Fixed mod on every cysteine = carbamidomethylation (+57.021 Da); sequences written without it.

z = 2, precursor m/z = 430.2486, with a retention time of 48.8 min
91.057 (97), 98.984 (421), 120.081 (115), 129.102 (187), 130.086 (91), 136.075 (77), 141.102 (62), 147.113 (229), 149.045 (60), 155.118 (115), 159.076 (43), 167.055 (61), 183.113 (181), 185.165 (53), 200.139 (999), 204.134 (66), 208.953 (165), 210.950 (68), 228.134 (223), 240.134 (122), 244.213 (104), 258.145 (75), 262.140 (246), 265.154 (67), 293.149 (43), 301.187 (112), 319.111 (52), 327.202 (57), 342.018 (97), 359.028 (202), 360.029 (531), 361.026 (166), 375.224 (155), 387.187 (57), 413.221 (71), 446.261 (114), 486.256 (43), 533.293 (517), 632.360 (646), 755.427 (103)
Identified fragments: 147.113 = y1 +K, 262.140 = y2 +D, 375.224 = y3 +L, 446.261 = y4 +A, 533.293 = y5 +S, 632.360 = y6 +V, 228.134 = b2 +NL, 327.202 = b3 +V, 129.102 = y1-H2O, 130.086 = y1-NH3, 258.145 = y5-H2O^2+, 200.139 = a2, 159.076 = internal-SA, 387.187 = internal-SALD
Ranking:
* NLVSALDK [0.99]
Modifications: none | Formula: C37H66N10O13 | Error: +1.8 ppm | Intensity explained: 53% | Backbone bonds with an ion: 6 of 7 | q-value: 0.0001 | Residues whose order the peaks leave open: N1-L2

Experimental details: The analysed material came from Entamoeba histolytica HM-1:IMSS. Sample conditions: strain: HM-1:IMSS; material: trophozoites; genotype: HA-EhRacM overexpression; treatment: DSP crosslinking; medium: BIS medium; extract: anti-HA co-immunoprecipitation eluate. Digestion protease: trypsin. MS instrument: Orbitrap Fusion Lumos.